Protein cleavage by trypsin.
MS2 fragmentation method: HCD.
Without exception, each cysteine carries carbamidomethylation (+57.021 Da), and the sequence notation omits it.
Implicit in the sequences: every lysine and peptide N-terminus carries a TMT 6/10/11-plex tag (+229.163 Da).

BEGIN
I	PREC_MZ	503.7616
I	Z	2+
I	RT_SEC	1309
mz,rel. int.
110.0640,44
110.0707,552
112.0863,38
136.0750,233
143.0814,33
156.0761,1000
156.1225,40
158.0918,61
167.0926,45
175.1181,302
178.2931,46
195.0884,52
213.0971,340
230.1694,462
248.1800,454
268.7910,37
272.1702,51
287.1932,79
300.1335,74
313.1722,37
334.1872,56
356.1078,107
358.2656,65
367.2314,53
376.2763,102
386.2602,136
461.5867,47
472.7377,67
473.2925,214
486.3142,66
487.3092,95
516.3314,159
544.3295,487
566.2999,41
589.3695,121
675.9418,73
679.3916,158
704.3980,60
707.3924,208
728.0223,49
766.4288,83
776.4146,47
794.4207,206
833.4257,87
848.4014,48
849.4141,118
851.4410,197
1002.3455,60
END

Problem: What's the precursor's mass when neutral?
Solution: Result 1005.509 Da; calc: (m/z − 1.00728) × 2.

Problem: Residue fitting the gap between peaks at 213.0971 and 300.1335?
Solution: Measured gap 87.0364 versus residue mass 87.0320: a match to serine (S).

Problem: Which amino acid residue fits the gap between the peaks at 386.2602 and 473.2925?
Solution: Spacing 87.0323 -> serine (S), residue mass 87.0320.

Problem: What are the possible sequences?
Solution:
#1 GVSAYSGH	secure, 99%

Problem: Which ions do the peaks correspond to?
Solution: immonium H 110.07, immonium Y 136.08, y_1 156.08, y_2-H2O 195.09, y_2 213.10, intact tag 230.17, b_1 287.19, y_3 300.13, a_2 358.27, b_2 386.26, b_3 473.29, a_4 516.33, b_4 544.33, b_5 707.39, a_6 766.43, b_6-H2O 776.41, b_6 794.42, b_7-H2O 833.43, b_7 851.44

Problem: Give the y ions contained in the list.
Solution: y1, y2 and y3.